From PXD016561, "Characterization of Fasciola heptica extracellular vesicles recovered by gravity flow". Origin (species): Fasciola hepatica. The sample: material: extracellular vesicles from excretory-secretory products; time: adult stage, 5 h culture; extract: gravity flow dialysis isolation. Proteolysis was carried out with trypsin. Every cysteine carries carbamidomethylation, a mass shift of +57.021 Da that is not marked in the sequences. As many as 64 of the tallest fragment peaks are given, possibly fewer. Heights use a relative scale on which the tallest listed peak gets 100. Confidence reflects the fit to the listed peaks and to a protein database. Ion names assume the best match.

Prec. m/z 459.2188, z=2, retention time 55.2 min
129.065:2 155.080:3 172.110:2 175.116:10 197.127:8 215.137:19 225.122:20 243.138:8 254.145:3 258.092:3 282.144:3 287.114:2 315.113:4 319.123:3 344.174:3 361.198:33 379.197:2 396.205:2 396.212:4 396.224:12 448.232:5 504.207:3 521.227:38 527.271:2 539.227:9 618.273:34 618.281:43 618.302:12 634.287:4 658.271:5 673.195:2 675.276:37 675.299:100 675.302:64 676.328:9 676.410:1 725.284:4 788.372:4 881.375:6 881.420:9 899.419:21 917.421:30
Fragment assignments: 155.08 = internal-GP | 175.12 = y1 | 215.14 = a2 | 225.12 = b2-H2O | 243.14 = b2 | 258.09 = internal-PC | 282.14 = b3-H2O | 315.11 = internal-GPC | 344.17 = y2-NH3 | 361.20 = y2 | 379.20 = b4-H2O | 504.21 = y3-NH3 | 521.23 = y3 | 539.23 = b5-H2O | 618.28 = y4 | 658.27 = y5-NH3 | 675.30 = y5
Candidate: ELGPCWR
Match probability: 99%
PTMs: only the fixed ones | Precursor error: +0.6 ppm | Backbone bonds with an ion: 5 of 6 | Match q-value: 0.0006 | Protein's organism: Fasciola hepatica | Order not fixed by the main ion series: E1-L2